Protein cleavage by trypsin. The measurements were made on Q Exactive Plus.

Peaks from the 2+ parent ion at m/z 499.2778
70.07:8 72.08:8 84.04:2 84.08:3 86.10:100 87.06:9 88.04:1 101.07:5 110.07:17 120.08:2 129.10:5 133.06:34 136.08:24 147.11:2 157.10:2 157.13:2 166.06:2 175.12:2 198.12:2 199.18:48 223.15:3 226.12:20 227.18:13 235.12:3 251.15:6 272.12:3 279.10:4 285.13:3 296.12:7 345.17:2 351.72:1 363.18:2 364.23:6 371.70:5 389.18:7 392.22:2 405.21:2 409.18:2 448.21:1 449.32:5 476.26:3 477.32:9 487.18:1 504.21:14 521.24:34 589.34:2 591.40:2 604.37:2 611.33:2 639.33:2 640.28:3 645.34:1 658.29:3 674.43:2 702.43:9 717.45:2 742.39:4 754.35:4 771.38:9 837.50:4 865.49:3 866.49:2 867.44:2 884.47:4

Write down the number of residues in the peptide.
It contains 8 residues.

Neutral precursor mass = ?
996.541 Da [(m/z − 1.00728) × 2].

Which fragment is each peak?
m/z 133.06: y_1 +N
m/z 296.12: y_2 +Y
m/z 521.24: y_4 +PQ
m/z 658.29: y_5 +H
m/z 771.38: y_6 +I
m/z 884.47: y_7 +I
m/z 227.18: b_2 +II
m/z 477.32: b_4 +IH
m/z 702.43: b_6 +PQ
m/z 351.72: b_6(2+)
m/z 865.49: b_7 +Y
m/z 279.10: y_2-17
m/z 504.21: y_4-17
m/z 754.35: y_6-17
m/z 867.44: y_7-17
m/z 199.18: a_2
m/z 449.32: a_4
m/z 674.43: a_6
m/z 837.50: a_7
m/z 198.12: int. PQ-28
m/z 223.15: int. IH-28
m/z 226.12: int. PQ
m/z 235.12: int. HP
m/z 251.15: int. IH
m/z 363.18: int. HPQ
m/z 364.23: int. IIH
m/z 389.18: int. PQY
m/z 476.26: int. IHPQ
m/z 70.07: immonium P
m/z 84.04: immonium Q-17
m/z 86.10: immonium L/I
m/z 87.06: immonium N
m/z 101.07: immonium Q
m/z 110.07: immonium H
m/z 136.08: immonium Y

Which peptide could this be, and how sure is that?
IIIHPQYN, confident

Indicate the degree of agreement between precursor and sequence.
Error +1.8 ppm vs. calculated m/z 499.2769.

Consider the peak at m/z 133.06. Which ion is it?
The signal at m/z 133.06 is annotated y_1: the last residue (N), charge 1+.